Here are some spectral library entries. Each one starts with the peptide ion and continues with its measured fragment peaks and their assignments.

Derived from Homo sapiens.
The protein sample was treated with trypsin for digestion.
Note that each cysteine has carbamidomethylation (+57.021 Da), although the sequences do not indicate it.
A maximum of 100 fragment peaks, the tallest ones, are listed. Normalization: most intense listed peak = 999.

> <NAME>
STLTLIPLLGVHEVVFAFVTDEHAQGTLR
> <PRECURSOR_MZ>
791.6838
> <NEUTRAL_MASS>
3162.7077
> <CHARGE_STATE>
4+
m/e Abund ion
215.135 155
267.106 98 internal-HE
284.159 294 b3-H2O
298.176 101
310.212 342 internal-LTL-H2O
311.211 145
324.227 123 internal-LIP
328.221 106 internal-LTL
329.219 96
349.185 79
358.192 61
359.193 62
366.176 118 internal-VHE
367.194 197
381.246 198 internal-PLLG
385.207 807 b4-H2O
391.718 120 y7²⁺
392.209 94
403.216 355 b4
411.259 87
413.314 83
423.197 108 internal-GVHE
437.311 182 internal-LIPL
441.307 98 internal-LTLI
446.270 160 y4
447.734 105
452.319 154
456.240 111 y8²⁺
462.261 65
465.246 101 internal-VHEV
470.290 145
480.282 403
480.315 230 internal-PLLGV
482.323 64
488.305 215 a5
498.287 806 b5-H2O
513.748 100 y9²⁺
514.249 169
516.300 312 b5
536.281 107
546.308 142
564.272 251 y10²⁺
564.787 108
574.331 283 y5
581.833 292
584.366 67
593.369 109
594.404 70
611.371 303 b6-H2O
613.809 107 y11²⁺
617.375 132 internal-PLLGVH
621.335 75
638.872 168
645.365 643 y6
651.438 89
655.365 83
655.867 93
686.008 89 y18³⁺
687.343 142 y12²⁺
687.839 169 y12²⁺ 13C
696.390 62
718.432 65
722.865 134 y13²⁺
738.040 92 y20³⁺
746.419 216
775.745 176 y21³⁺
776.066 79
782.419 345 y7
787.429 74 precursor-NH3⁴⁺
814.099 107
839.782 115
845.487 140
845.781 999 y23³⁺
845.928 189 y15²⁺
883.472 363 y24³⁺
895.469 107 y16²⁺
911.465 280 y8
921.505 111
944.548 237
954.848 74 y26³⁺
955.186 145 y26³⁺ 13C
959.982 105 y17²⁺
1026.486 150 y9
1027.498 176 y9 13C
1028.513 328 y18²⁺
1091.619 133
1106.561 233 y20²⁺
1127.540 469 y10
1162.654 154
1163.085 109 y21²⁺
1163.124 85
1163.603 171
1163.662 233
1219.649 88 y22²⁺
1226.605 263 y11
1268.168 517 y23²⁺
1268.737 67
1309.714 88
1373.688 128 y12
1444.706 62 y13
END
ID confidence: secure, 99%

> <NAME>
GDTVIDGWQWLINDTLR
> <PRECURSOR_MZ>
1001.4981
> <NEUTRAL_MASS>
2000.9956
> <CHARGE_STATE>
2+
m/e Abund ion
256.096 189 b3-H2O
288.200 237 y2
292.133 269
293.108 163
301.129 138
320.122 360
327.165 278
341.112 153
345.172 292
355.158 487 b4-H2O
373.172 591 b4
374.170 274
389.249 147 y3
419.193 213
439.222 145
441.237 148
445.232 141
455.196 128
458.262 272 a5
461.189 246
468.225 133
480.088 147
486.249 414 b5
486.264 231 y4-H2O
488.192 133
488.213 301
489.209 166
504.274 511 y4
507.229 166
512.661 207
584.276 157
601.289 651 b6
601.311 130
602.284 260
608.647 151
618.319 999 y5
618.353 203
618.384 151
619.312 227
639.284 145
663.344 184
669.236 128
689.256 142
695.789 203
731.405 824 y6
733.401 175
733.424 128
742.311 156
744.771 145
759.384 147
764.360 165
771.660 219
786.820 157
789.823 131
793.831 159
816.385 269 a8
826.375 233 b8-H2O
831.347 212
833.400 157
844.371 178
844.392 183 b8
844.487 614 y7
850.877 298
859.359 145
863.776 177
870.581 224
877.978 136
886.820 171
898.423 138
900.424 148
901.409 150
908.926 162
927.966 154
945.966 151
952.483 130
970.477 169
984.478 139
992.501 280 precursor-H2O²⁺
999.731 237
1003.560 133
1012.506 141
1030.559 730 y8
1140.489 165 b10-H2O
1151.888 178
1158.516 135 b10
1158.625 251 y9
1159.628 617
1175.640 135
1204.189 128
1220.545 357
1253.605 174 b11-H2O
1254.641 148
1277.617 128
1307.291 142
1344.689 156 y10
1345.738 190
1401.701 218 y11
1516.738 172 y12
1517.748 272 y12 13C
1629.837 177 y13
END
ID confidence: secure, 99%

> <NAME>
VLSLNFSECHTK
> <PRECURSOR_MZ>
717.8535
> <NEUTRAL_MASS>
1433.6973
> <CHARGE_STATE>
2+
m/e Abund ion
185.162 116 a2
213.156 137 b2
241.193 105
244.167 73
282.182 148 b3-H2O
297.086 105
299.096 81
300.189 491 b3
310.180 60
367.273 66
385.220 78 y3
385.279 131
395.260 264 b4-H2O
403.196 75
415.193 62
417.207 57
451.716 113
454.691 120 y7²⁺
459.683 94
464.671 94
466.288 58
472.031 78
472.209 68
495.212 63
499.330 114
512.219 88
512.694 59
522.238 84
527.308 93
528.185 62 internal-ECHT
547.259 78
548.212 63
549.773 153
555.322 59
559.754 79 y9-NH3²⁺
568.265 83 y9²⁺
573.742 65
594.249 72
594.919 57
597.360 75
603.289 85
603.762 70
608.811 84
609.325 59
611.778 643 y10²⁺
612.295 83
615.214 56
615.242 58
618.301 112
643.783 60
644.207 65
652.847 97
657.288 92
664.376 115
667.311 70
668.306 56
668.318 90 y11²⁺
668.815 148 y11²⁺ 13C
674.288 250 y5
676.289 120
708.832 78
708.874 71
709.323 59
709.357 67 precursor-NH3²⁺
709.861 76 precursor-NH3²⁺ 13C
719.873 85
723.433 72
743.322 128 y6-H2O
744.296 78 y6-NH3
761.128 94
761.310 373
761.332 339 y6
762.327 383
775.394 82
832.303 59
891.462 62
895.456 77
908.369 203
908.394 445 y7
909.416 62
912.410 91
944.370 68
958.387 62
1000.469 63
1004.404 85
1005.404 91 y8-NH3
1017.519 73
1022.433 802 y8
1023.456 60
1024.455 72
1064.517 74
1077.438 65
1135.522 183 y9
1136.517 245 y9 13C
1148.596 57
1188.515 58
1190.587 65
1222.553 999 y10
1225.516 65
1336.638 62
END
ID confidence: secure, 99%